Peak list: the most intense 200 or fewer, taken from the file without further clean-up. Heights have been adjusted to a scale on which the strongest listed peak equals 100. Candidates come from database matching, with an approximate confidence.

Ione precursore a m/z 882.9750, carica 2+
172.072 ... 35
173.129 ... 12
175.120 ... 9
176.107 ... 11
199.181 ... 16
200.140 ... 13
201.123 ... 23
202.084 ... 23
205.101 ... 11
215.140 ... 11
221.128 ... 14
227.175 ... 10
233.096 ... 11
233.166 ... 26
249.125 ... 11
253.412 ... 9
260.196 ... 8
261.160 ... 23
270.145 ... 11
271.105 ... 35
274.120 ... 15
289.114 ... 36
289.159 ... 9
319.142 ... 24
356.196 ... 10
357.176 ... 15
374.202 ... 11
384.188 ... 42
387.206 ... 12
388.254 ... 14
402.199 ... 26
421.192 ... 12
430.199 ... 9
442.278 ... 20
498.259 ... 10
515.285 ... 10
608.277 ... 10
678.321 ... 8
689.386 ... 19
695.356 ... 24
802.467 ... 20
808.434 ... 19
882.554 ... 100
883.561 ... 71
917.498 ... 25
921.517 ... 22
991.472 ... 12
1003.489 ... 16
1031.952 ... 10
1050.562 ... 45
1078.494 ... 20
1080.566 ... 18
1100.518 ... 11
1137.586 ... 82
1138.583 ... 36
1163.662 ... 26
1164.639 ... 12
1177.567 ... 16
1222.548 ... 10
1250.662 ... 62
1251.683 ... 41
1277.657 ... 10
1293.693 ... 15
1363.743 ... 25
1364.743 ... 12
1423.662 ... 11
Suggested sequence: SNSLILGYDISNDILK
Confidence in the match: almost certain, 99%
Modifications: none | Intensity explained: 36% | Bond coverage: 11 of 15 | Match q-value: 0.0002 | Observed mass: 1763.935 Da
Identified fragments: 202.084 b2+; 260.196 y2+; 271.105 b3-H2O+; 289.114 b3+; 374.202 a4+; 384.188 b4-H2O+; 402.199 b4+; 498.259 b5-NH3+; 515.285 b5+; 689.386 y6+; 802.467 y7+; 917.498 y8+; 1080.566 y9+; 1137.586 y10+; 1138.583 y10+ M+1; 1250.662 y11+; 1277.657 b12+; 1363.743 y12+; 1364.743 y12+ M+1

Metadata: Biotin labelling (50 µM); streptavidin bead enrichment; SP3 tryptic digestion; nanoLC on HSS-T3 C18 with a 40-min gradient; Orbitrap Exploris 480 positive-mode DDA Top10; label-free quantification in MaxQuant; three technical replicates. The sample: organism: Plasmodium falciparum; strain: NF54; extract: streptavidin pull-down of biotinylated proteins; method: nanoLC-MS/MS Orbitrap Exploris 480 DDA positive mode. Cleavage enzyme: trypsin. Fragmented using HCD.